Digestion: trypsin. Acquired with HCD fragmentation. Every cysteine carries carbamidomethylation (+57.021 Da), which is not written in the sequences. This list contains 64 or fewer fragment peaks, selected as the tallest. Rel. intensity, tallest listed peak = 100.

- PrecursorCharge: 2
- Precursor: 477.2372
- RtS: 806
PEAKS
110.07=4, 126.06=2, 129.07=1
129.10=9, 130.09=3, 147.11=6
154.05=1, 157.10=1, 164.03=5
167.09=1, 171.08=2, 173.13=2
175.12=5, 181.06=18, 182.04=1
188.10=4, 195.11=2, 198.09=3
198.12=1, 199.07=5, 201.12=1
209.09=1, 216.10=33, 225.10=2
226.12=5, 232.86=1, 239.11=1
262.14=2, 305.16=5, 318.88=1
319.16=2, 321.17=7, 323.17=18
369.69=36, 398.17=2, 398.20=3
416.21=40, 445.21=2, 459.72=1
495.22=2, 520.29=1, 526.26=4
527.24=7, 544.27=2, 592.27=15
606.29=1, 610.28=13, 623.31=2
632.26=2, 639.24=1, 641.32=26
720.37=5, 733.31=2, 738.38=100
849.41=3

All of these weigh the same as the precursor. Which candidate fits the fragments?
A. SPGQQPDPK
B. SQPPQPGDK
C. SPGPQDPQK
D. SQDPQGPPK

Option: B; peptide: SQPPQPGDK. Compare the matched b and y ions: 1 for A, 10 for B, 1 for C and 4 for D.

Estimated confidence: very high
Assignments: [(129.10, "y1-18"), (130.09, "y1-17"), (147.11, "y1"), (188.10, "a2"), (195.11, "int(PP)"), (198.09, "b2-18"), (198.12, "int(QP-28)"), (199.07, "b2-17"), (216.10, "b2"), (226.12, "int(QP)"), (262.14, "y2"), (319.16, "y3"), (321.17, "y6^2"), (323.17, "int(QPP)"), (369.69, "y7^2"), (398.17, "int(QPGD)"), (398.20, "y4-18"), (416.21, "y4"), (495.22, "int(PQPGD)"), (526.26, "y5-18"), (527.24, "y5-17"), (544.27, "y5"), (592.27, "int(PPQPGD)"), (623.31, "y6-18"), (641.32, "y6"), (720.37, "y7-18"), (738.38, "y7"), (849.41, "y8-17")]